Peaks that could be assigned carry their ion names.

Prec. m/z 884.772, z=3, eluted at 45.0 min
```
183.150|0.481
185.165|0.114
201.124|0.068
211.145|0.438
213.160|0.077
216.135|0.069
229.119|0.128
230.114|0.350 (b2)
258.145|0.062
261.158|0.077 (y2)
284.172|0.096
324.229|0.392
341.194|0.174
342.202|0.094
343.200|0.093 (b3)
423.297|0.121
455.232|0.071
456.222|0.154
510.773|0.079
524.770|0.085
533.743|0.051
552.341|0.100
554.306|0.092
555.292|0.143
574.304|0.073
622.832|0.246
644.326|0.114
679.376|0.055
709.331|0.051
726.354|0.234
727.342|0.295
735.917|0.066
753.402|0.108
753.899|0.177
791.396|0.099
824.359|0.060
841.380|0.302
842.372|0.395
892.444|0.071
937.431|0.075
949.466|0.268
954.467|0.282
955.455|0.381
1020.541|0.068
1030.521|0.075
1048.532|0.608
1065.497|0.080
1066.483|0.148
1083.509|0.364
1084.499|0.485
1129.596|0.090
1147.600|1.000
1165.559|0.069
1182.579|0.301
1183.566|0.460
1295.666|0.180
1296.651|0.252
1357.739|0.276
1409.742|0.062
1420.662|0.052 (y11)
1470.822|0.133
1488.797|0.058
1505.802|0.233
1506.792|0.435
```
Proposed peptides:
1. TQIIDYDGNVIEDLKEWMIDNK (0.60)
Precursor neutral mass: 2651.294 Da
Probably co-isolated: SKGEELFTGVVPILVELDGDVNGHK (3+, m/z 884.80): 216.14 = b2, 284.17 = y2, 341.19 = y3, 554.31 = y5, 644.33 = b6, 726.35 = y7, 791.40 = b7, 841.38 = y8, 892.44 = b8, 949.47 = b9, 954.47 = y9, 1048.53 = b10, 1083.51 = y10, 1147.60 = b11, 1182.58 = y11, 1295.67 = y12, 1357.74 = b13, 1470.82 = b14, 1505.80 = y14

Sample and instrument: The sample: organism: Plasmodium falciparum; strain: NF54; extract: streptavidin pull-down of biotinylated proteins; method: nanoLC-MS/MS Orbitrap Exploris 480 DDA positive mode. Peptides were produced with trypsin as the protease. Fragmentation type: HCD.